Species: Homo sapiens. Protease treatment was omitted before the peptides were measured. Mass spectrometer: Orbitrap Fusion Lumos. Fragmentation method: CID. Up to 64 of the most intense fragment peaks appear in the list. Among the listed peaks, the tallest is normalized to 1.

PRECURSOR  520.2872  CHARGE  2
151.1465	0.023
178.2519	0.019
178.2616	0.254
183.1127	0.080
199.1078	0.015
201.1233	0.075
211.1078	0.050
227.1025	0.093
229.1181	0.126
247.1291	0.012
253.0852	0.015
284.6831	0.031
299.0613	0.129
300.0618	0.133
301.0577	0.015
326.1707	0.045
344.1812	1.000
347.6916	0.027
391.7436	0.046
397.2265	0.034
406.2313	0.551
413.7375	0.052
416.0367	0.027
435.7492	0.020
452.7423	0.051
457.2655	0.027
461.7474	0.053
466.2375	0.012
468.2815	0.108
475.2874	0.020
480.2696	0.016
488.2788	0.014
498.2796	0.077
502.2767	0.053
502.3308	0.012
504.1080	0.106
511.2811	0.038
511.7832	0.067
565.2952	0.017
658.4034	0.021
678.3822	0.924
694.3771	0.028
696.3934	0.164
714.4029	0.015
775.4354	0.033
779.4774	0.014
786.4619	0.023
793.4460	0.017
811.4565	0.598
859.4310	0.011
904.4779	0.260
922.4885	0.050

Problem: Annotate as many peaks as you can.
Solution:
199.1078: PE-CO internal
201.1233: a2
211.1078: b2-H2O
227.1025: PE internal
229.1181: b2
247.1291: y2
326.1707: b3
344.1812: y3
397.2265: b7^2+
406.2313: y7^2+
452.7423: b8-H2O^2+
457.2655: y4
461.7474: b8^2+
468.2815: PKEI internal
511.2811: precursor-H2O^2+
565.2952: b5-H2O
678.3822: b6-H2O
694.3771: PKEIPE internal
696.3934: b6
714.4029: y6
775.4354: b7-H2O
793.4460: b7
811.4565: y7
904.4779: b8-H2O
922.4885: b8

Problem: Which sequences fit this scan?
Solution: EVPKEIPEV (confident)

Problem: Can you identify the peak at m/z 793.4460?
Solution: The annotation at m/z 793.4460 is b7, which stands for the first 7 residues (EVPKEIP), charge 1+.

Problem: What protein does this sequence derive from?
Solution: Nucleosome assembly protein 1-like 3 (NAP1L3, Q99457), residues 208 to 216.

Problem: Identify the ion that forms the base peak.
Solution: At m/z 344.1812 the ion is y3, which denotes the last 3 residues (PEV), charge 1+.